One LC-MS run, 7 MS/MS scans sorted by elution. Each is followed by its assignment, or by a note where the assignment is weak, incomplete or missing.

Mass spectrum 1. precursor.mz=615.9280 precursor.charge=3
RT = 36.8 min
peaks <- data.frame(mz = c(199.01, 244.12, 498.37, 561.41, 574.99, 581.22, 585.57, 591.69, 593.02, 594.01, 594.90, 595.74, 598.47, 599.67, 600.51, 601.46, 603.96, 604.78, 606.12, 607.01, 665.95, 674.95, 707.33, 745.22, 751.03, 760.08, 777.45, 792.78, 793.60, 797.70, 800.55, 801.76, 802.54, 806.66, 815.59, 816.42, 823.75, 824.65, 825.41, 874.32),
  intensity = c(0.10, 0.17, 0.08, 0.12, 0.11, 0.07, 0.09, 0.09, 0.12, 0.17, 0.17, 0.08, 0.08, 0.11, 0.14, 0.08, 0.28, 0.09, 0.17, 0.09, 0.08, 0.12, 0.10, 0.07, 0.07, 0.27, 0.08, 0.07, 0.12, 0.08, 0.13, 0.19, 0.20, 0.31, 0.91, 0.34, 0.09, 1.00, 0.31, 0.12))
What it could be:
#1 VVEAVNSDSDSEFGIPK with an iron(III) ion in place of three protons (+52.911 Da) (unlocalised)	40%
Labelled peaks: 199.01 b_2; 244.12 y_2; 498.37 b_5; 561.41 y_5; 665.95 y_12-18(2+); 674.95 y_12(2+); 745.22 b_14(2+); 760.08 y_14(2+); 777.45 y_7; 792.78 b_15-18(2+); 801.76 b_15(2+); 824.65 y_15(2+); 874.32 y_16(2+) or y_8-18

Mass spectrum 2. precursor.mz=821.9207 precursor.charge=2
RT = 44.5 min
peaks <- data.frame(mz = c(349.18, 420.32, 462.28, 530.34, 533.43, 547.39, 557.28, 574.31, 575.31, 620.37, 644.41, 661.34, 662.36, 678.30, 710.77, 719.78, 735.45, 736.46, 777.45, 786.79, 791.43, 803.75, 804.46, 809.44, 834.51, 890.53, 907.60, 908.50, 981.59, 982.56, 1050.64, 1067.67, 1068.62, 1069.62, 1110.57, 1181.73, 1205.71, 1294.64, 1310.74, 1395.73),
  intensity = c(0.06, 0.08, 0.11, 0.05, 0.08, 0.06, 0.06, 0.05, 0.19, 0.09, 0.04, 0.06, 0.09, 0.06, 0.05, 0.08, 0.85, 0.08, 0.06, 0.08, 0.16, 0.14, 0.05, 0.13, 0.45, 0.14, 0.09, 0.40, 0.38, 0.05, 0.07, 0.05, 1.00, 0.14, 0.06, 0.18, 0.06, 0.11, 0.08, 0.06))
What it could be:
#1 GFQQ[Deamidated]ISFVN[Deamidated]SIATTK	80%
#2 GFQ[Deamidated]QISFVN[Deamidated]SIATTK	20%
Too few site-determining ions to place the modification firmly.
Labelled peaks (first sequence): 349.18 y_3; 420.32 y_4; 462.28 b_4; 533.43 y_5; 547.39 a_5; 557.28 b_5-18; 575.31 b_5; 620.37 y_6; 644.41 b_6-18; 662.36 b_6; 735.45 y_7; 736.46 y_7 iso1; 791.43 b_7-18; 809.44 b_7; 834.51 y_8; 890.53 b_8-18; 908.50 b_8; 981.59 y_9; 982.56 y_9 iso1; 1050.64 y_10-18; 1068.62 y_10; 1069.62 y_10 iso1; 1110.57 b_10; 1181.73 y_11; 1205.71 b_11-18; 1294.64 b_12; 1310.74 y_12; 1395.73 b_13

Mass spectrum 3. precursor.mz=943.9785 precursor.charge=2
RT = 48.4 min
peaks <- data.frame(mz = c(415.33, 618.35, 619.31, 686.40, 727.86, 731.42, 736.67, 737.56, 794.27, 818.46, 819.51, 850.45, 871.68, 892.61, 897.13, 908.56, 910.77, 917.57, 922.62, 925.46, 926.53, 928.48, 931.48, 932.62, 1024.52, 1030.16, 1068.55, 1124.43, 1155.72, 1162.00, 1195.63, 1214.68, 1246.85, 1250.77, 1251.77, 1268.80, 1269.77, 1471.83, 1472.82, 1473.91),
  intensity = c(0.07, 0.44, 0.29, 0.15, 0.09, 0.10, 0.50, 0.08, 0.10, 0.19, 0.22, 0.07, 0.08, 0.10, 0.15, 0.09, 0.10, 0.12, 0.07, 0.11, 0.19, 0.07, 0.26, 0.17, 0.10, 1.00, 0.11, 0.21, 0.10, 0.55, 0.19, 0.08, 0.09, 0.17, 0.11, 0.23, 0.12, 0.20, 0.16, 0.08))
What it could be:
#1 VSIDPESNIISIWNN[Deamidated]GK	80%
#2 VSIDPESNIISIWN[Deamidated]NGK	15%
Too few site-determining ions to place the modification firmly.
Labelled peaks (first sequence): 415.33 b_4; 736.67 y_13(2+); 819.51 y_7; 932.62 y_8; 1068.55 b_10; 1155.72 b_11; 1246.85 y_11; 1250.77 b_12-18; 1268.80 b_12; 1269.77 b_12 iso1; 1472.82 y_13; 1473.91 y_13 iso1

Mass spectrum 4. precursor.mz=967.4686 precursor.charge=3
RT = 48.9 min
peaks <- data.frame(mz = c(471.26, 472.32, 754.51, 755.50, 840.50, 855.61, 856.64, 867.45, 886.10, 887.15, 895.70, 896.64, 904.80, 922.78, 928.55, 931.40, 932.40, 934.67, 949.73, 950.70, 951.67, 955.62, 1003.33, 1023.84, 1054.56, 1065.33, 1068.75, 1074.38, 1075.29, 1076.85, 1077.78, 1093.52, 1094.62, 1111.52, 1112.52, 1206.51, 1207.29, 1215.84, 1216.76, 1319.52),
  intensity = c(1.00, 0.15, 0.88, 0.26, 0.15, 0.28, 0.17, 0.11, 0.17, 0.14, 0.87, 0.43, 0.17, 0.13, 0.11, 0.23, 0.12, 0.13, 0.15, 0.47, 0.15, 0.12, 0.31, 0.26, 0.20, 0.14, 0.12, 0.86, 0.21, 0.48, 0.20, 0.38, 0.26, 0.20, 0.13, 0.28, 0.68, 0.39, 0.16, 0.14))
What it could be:
#1 VEFDEEFSGAPVEGAGEE[Dehydrated]ALTPSVPINK	5%
#2 VEFDEEFSGAPVEGAGE[Dehydrated]EALTPSVPINK	5%
#3 VEFDEEFSGAPVEGAGEEALT[Dehydrated]PSVPINK	5%
#4 VEFDEEFS[Dehydrated]GAPVEGAGEEALTPSVPINK	5%
Too few site-determining ions to place the modification firmly.
Labelled peaks (first sequence): 471.26 y_4; 472.32 y_4 iso1; 754.51 y_7; 755.50 y_7 iso1; 855.61 y_8; 856.64 y_8 iso1; 895.70 y_18(2+); 931.40 b_18(2+) or y_19(2+); 950.70 y_20-18(2+) or y_9-18; 1003.33 y_21(2+); 1023.84 b_20(2+); 1074.38 b_21(2+); 1076.85 y_22(2+); 1093.52 b_10-18; 1094.62 b_10-18 iso1; 1111.52 b_10; 1112.52 b_10 iso1; 1215.84 b_24(2+)

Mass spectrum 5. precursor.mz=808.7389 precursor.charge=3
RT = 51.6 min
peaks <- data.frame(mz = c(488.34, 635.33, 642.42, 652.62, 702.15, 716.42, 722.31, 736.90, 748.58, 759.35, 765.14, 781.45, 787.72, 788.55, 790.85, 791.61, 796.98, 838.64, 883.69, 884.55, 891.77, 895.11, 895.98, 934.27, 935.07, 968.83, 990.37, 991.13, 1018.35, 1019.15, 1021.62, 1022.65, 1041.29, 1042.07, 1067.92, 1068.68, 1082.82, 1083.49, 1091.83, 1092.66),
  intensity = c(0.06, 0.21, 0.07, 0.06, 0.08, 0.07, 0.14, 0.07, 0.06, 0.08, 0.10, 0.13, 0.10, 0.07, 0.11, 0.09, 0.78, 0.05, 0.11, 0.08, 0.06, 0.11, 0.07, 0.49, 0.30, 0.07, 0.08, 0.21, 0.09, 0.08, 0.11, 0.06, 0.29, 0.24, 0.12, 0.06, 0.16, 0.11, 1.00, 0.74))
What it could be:
#1 GTIQELGQNQ[Deamidated]YAVSGEIFVVDR	30%
#2 GTIQELGQN[Deamidated]QYAVSGEIFVVDR	30%
#3 GTIQELGQ[Deamidated]NQYAVSGEIFVVDR	25%
Too few site-determining ions to place the modification firmly.
Labelled peaks (first sequence): 488.34 y_4; 635.33 y_5; 642.42 b_6; 736.90 b_14-18(2+); 748.58 y_6; 934.27 y_8; 935.07 y_8 iso1; 1018.35 b_19(2+); 1021.62 y_9; 1022.65 y_9 iso1; 1067.92 b_20(2+) or y_19-18(2+)

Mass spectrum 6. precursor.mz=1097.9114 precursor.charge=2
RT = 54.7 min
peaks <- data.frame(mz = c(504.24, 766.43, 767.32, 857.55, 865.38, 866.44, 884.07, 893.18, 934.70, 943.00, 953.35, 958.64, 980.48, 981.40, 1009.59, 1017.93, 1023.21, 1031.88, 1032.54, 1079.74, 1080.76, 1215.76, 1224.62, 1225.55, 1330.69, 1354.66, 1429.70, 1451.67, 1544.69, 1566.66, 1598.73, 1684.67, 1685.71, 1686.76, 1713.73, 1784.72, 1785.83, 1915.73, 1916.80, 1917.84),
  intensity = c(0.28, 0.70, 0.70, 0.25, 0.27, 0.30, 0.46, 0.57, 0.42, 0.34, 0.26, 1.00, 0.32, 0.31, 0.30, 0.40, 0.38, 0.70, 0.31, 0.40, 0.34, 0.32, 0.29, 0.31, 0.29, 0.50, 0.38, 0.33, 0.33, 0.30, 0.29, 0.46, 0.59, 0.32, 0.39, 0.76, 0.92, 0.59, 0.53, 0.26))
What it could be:
#1 YFAESDEEEDDVDFAMFN with a sodium ion in place of a proton (+21.982 Da); the site is not settled	90%
Labelled peaks: 766.43 y_6; 865.38 y_7; 953.35 b_8-18; 980.48 y_8; 1224.62 y_10; 1330.69 b_11; 1429.70 b_12; 1566.66 b_13; 1684.67 y_14; 1713.73 b_14; 1784.72 b_15; 1785.83 b_15 iso1; 1915.73 b_16; 1916.80 b_16 iso1

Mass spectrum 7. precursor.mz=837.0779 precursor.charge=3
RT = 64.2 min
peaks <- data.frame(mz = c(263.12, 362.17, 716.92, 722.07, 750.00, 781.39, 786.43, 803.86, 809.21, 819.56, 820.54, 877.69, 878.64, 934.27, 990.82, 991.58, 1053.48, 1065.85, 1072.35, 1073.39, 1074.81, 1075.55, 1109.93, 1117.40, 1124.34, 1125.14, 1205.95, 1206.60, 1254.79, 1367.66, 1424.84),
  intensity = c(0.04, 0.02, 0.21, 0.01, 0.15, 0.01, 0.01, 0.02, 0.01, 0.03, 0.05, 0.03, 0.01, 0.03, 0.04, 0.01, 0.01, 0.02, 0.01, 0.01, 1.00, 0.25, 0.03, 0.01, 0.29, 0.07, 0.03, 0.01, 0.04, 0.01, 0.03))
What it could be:
#1 VYVPALIFGQLLTSSNYDDDEK with a sodium ion in place of a proton (+21.982 Da) (unlocalised)	40%
Labelled peaks: 263.12 b_2; 362.17 b_3; 877.69 y_15(2+); 990.82 y_17(2+); 1074.81 y_19(2+); 1124.34 y_20(2+); 1205.95 y_21(2+)

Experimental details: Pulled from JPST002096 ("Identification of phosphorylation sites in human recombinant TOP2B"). The sample comes from Homo sapiens. The study asks how ERK1 and ERK2 regulate TOP2B during immediate early gene transcription. Recombinant deubiquitinated human TOP2B purified from HEK293 cells was phosphorylated in vitro by ERK1 or ERK2 forms, or given kinase storage buffer only, and the TOP2B gel band was analysed to map phosphorylation sites. Recorded for this sample: strain: HEK293 (protein source); material: recombinant deubiquitinated TOP2B protein, gel band; treatment: ERK2 kinase; method: nano C18 LC-MS/MS, LTQ-Orbitrap Velos Pro, CID top-10. The digesting enzyme was trypsin. Peptide fragmentation: CID. Expect fragment mass errors of up to 0.5 m/z.